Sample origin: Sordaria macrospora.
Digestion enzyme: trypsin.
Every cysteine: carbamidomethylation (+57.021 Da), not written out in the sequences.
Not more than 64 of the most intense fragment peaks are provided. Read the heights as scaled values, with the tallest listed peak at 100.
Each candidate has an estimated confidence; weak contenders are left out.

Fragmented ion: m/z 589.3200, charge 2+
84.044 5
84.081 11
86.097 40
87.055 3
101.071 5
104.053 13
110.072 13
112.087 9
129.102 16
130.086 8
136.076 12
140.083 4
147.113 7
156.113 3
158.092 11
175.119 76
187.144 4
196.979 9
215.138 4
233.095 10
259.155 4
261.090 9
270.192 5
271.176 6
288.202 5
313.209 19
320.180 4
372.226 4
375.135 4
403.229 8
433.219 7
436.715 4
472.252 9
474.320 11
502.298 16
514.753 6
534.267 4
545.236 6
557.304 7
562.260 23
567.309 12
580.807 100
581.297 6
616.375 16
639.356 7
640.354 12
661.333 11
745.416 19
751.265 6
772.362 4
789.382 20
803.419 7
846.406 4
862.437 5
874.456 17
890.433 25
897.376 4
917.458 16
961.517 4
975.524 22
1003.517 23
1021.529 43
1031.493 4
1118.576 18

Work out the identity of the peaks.
y1	175.119
y2	288.202
y4^2+	259.155
y5	616.375
y6	745.416
y7	874.456
y8	1021.529
b3	433.219
b4	562.260
b5	661.333
b6	789.382
b7	890.433
b8	1003.517
y1-17	158.092
y2-18	270.192
y2-17	271.176
y3-17	372.226
b4-17	545.236
b6-17	772.362
b7-18^2+	436.715
a4	534.267
a7	862.437
a8	975.524
prec-17^2+	580.807
internal TL-28	187.144
internal TL	215.138
immonium E-18	84.044
immonium L/I	86.097
immonium Q	101.071
immonium R-17	112.087

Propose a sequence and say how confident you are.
{"RFEEVQTLR": "99%"}